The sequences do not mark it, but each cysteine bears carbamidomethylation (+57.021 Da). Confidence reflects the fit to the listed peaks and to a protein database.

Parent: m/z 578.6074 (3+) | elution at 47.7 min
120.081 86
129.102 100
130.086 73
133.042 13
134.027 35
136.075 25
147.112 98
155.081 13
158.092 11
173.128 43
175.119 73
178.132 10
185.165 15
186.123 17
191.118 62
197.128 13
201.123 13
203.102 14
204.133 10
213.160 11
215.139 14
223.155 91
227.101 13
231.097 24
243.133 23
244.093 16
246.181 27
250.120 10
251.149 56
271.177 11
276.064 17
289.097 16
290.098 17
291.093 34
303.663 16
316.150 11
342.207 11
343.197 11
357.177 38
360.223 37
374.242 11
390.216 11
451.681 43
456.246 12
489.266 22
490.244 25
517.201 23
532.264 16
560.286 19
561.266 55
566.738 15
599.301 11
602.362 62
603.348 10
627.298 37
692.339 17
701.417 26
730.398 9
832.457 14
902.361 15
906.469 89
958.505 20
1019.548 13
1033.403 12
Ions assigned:
120.081	immonium F
129.102	y1-H2O+
130.086	y1-NH3+
133.042	immonium C(cam)
147.112	y1+
191.118	a2+
246.181	y2+
342.207	y6-H2O++
343.197	y3-NH3+
357.177	internal LEN
360.223	y3+
451.681	b7++
456.246	internal VLEN
489.266	y4+
490.244	b4+
517.201	b8++
566.738	b9++
599.301	a5+
627.298	b5+
701.417	y6+
832.457	y7+
902.361	b7+
1033.403	b8+
Top hit: AFDRHCN[+0.9840]MVLENVK [0.98]
PTMs: deamidation on N7 | Molecular formula: C73H116N22O23S2 | Precursor error: -1.2 ppm | Intensity explained: 45% | Bonds covered: 9 of 13 | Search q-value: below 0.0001 | Residues the ladder does not order: A1-R4, C6-N7

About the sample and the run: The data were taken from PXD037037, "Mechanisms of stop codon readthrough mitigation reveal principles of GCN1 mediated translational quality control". The study covers Caenorhabditis elegans and Homo sapiens. Proteins were proteolysed with trypsin. The instrument in this experiment was Q Exactive HF; ions were fragmented by HCD.